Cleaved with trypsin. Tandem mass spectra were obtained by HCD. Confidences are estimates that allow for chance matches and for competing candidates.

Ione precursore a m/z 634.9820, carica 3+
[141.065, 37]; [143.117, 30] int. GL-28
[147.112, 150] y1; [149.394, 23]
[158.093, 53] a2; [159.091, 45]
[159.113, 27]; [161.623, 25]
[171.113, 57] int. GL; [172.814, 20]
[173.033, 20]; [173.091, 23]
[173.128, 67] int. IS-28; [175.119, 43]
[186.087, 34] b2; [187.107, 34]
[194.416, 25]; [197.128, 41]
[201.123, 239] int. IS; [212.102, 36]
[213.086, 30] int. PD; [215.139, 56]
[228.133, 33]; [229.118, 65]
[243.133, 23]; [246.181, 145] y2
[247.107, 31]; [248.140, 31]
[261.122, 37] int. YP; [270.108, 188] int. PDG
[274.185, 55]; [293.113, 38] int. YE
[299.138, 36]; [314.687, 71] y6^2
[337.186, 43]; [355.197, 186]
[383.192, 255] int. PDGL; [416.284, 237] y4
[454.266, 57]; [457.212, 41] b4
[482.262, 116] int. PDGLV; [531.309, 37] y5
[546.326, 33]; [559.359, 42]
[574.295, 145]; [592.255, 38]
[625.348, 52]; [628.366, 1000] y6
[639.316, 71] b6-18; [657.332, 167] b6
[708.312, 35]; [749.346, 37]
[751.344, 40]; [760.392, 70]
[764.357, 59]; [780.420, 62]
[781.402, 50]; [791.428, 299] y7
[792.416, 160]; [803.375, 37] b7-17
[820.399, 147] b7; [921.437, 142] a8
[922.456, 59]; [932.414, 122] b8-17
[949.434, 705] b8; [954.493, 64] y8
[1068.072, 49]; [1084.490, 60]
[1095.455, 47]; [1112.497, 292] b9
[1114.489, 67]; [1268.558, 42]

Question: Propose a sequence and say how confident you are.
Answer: NADRISYEYYPDGLVK
Estimated probability: 99%
Other candidates: nothing close

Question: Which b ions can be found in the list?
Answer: b2, b4, b6, b7, b8 and b9.

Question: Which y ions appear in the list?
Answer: y1, y2, y4, y5, y6, y7 and y8.